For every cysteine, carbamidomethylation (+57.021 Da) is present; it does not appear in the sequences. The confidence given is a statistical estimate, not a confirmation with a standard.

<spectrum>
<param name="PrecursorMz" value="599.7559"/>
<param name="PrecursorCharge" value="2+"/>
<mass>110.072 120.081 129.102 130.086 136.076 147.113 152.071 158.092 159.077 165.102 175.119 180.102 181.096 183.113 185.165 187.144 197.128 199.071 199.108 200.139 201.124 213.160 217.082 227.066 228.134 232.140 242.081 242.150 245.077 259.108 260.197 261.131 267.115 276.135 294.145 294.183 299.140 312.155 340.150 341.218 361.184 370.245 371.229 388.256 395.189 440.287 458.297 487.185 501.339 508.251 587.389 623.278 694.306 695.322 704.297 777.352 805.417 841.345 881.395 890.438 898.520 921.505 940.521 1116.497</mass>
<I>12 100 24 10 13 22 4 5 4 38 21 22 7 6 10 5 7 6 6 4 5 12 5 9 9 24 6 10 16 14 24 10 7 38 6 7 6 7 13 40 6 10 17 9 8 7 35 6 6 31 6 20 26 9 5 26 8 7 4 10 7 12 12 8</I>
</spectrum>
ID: EDLM(+15.99)ADFEGR
Assignment confidence: 0.99
Modified residues: oxidation on M4; Cleavages seen: 7 of 9; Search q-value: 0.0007; Protein match: Protein BCCIP homolog (LOC118270656, A0A2H1X1Z7); Protein positions: 41-50
Fragment assignments: 175.119: y1 +R, 232.140: y2 +G, 361.184: y3 +E, 508.251: y4 +F, 623.278: y5 +D, 841.345: y7 +M(+15.99)A, 245.077: b2 +ED, 158.092: y1-NH3, 777.352: y7-CH4SO, 890.438: y8-CH4SO, 227.066: b2-H2O, 340.150: b3-H2O, 487.185: b4-H2O, 217.082: a2, 120.081: F immonium

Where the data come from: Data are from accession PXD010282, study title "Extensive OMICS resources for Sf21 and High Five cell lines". Organisms in this study: Spodoptera frugiperda and Trichoplusia ni. Sample details: strain: Sf21; material: cells; extract: tryptic peptides, high pH reversed-phase prefractionated; method: MaxQuant Andromeda peak list, HCD FTMS. Protease used: trypsin. These are deconvoluted peaks, so an ion of higher charge, the precursor included, can appear at its 1+ m/z.